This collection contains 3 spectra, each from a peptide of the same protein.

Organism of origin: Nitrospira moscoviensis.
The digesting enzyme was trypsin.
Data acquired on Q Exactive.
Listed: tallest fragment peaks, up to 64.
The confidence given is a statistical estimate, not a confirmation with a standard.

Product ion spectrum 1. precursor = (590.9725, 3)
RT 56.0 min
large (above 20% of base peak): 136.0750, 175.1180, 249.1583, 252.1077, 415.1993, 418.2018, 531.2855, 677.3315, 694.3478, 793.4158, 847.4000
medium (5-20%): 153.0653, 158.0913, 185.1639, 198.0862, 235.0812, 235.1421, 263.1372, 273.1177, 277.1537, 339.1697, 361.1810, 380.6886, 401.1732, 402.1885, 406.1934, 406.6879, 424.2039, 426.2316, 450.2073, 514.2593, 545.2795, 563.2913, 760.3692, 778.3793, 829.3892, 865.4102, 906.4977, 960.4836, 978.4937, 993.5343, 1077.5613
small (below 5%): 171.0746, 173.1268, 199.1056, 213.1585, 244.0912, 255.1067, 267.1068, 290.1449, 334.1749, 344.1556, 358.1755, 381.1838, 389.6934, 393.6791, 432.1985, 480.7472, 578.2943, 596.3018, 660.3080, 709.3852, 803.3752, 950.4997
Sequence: NHPTINTSLVYIGADR, 99%
Identified fragments:
m/z 175.1180: y1
m/z 290.1449: y2
m/z 361.1810: y3
m/z 418.2018: y4
m/z 531.2855: y5
m/z 694.3478: y6
m/z 793.4158: y7
m/z 906.4977: y8
m/z 993.5343: y9
m/z 252.1077: b2
m/z 450.2073: b4
m/z 563.2913: b5
m/z 677.3315: b6
m/z 339.1697: b6^2+
m/z 778.3793: b7
m/z 389.6934: b7^2+
m/z 865.4102: b8
m/z 978.4937: b9
m/z 1077.5613: b10
m/z 158.0913: y1-NH3
m/z 273.1177: y2-NH3
m/z 344.1556: y3-NH3
m/z 401.1732: y4-NH3
m/z 514.2593: y5-NH3
m/z 596.3018: y11-NH3^2+
m/z 235.0812: b2-NH3
m/z 432.1985: b4-H2O
m/z 545.2795: b5-H2O
m/z 660.3080: b6-NH3
m/z 760.3692: b7-H2O
m/z 380.6886: b7-H2O^2+
m/z 381.1838: b7-NH3^2+
m/z 847.4000: b8-H2O
m/z 424.2039: b8-H2O^2+
m/z 960.4836: b9-H2O
m/z 480.7472: b9-H2O^2+
m/z 950.4997: a9
m/z 185.1639: internal LV-CO
m/z 199.1056: internal PT
m/z 213.1585: internal LV
m/z 235.1421: internal VY-CO
m/z 244.0912: internal GAD
m/z 249.1583: internal YI-CO
m/z 263.1372: internal VY
m/z 277.1537: internal YI
m/z 334.1749: internal YIG
m/z 426.2316: internal PTIN
m/z 136.0750: Y immonium

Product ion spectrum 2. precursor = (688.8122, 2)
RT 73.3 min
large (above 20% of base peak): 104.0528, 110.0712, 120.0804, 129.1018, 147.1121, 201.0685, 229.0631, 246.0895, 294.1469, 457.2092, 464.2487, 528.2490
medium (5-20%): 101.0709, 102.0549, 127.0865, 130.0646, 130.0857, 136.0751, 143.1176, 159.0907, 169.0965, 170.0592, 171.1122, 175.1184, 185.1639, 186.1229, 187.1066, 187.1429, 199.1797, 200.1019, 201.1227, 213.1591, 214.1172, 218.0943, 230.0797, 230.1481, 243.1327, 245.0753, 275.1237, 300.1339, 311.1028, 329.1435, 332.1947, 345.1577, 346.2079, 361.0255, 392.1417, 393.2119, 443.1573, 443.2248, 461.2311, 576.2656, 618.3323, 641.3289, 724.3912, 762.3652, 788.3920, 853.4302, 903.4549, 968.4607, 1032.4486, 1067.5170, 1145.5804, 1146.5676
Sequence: MNVDEFLAYM(ox)K, 99%
Identified fragments:
m/z 147.1121: y1
m/z 294.1469: y2
m/z 457.2092: y3
m/z 528.2490: y4
m/z 641.3289: y5
m/z 788.3920: y6
m/z 246.0895: b2
m/z 345.1577: b3
m/z 129.1018: y1-H2O
m/z 130.0857: y1-NH3
m/z 230.1481: y2-CH4SO
m/z 393.2119: y3-CH4SO
m/z 464.2487: y4-CH4SO
m/z 229.0631: b2-NH3
m/z 443.1573: b4-NH3
m/z 218.0943: a2
m/z 186.1229: internal NV-CO
m/z 214.1172: internal NV
m/z 245.0753: internal DE
m/z 311.1028: internal YM(ox)
m/z 329.1435: internal NVD
m/z 332.1947: internal FLA
m/z 392.1417: internal DEF
m/z 102.0549: E immonium
m/z 104.0528: M immonium
m/z 120.0804: F immonium
m/z 136.0751: Y immonium

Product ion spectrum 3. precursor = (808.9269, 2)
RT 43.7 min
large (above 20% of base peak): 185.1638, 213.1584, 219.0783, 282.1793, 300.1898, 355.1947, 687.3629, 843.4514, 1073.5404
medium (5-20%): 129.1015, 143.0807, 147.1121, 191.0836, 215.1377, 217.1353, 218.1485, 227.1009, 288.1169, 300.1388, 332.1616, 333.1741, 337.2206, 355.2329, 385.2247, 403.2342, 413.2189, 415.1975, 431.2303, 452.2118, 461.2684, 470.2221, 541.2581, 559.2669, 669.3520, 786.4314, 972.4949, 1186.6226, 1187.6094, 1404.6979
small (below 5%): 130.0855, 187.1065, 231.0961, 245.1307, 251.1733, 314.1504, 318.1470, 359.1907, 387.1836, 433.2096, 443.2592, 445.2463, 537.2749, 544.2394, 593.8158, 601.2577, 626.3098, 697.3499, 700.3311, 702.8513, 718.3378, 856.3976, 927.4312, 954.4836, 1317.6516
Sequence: LVSMITEGVPEKDAK, 99%
Identified fragments:
m/z 147.1121: y1
m/z 218.1485: y2
m/z 333.1741: y3
m/z 461.2684: y4
m/z 687.3629: y6
m/z 786.4314: y7
m/z 843.4514: y8
m/z 972.4949: y9
m/z 1073.5404: y10
m/z 537.2749: y10^2+
m/z 1186.6226: y11
m/z 593.8158: y11^2+
m/z 1317.6516: y12
m/z 1404.6979: y13
m/z 702.8513: y13^2+
m/z 213.1584: b2
m/z 300.1898: b3
m/z 431.2303: b4
m/z 129.1015: y1-H2O
m/z 130.0855: y1-NH3
m/z 443.2592: y4-H2O
m/z 669.3520: y6-H2O
m/z 954.4836: y9-H2O
m/z 282.1793: b3-H2O
m/z 413.2189: b4-H2O
m/z 185.1638: a2
m/z 403.2342: a4
m/z 187.1065: internal VS
m/z 191.0836: internal SM-CO
m/z 215.1377: internal IT
m/z 217.1353: internal MI-CO
m/z 219.0783: internal SM
m/z 227.1009: internal PE
m/z 231.0961: internal TE
m/z 245.1307: internal MI
m/z 288.1169: internal TEG
m/z 314.1504: internal SMI-H2O
m/z 318.1470: internal VSM
m/z 332.1616: internal SMI
m/z 355.1947: internal PEK
m/z 387.1836: internal TEGV
m/z 433.2096: internal SMIT
m/z 470.2221: internal PEKD
m/z 541.2581: internal PEKDA

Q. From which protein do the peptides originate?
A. ATP citrate lyase, alpha subunit (aclA, A0A0K2G940).

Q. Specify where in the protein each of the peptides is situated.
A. NHPTINTSLVYIGADR (75-90), LVSMITEGVPEKDAK (106-120), MNVDEFLAYMK (469-479).

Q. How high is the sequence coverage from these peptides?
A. They cover 42 of 606 residues (7%).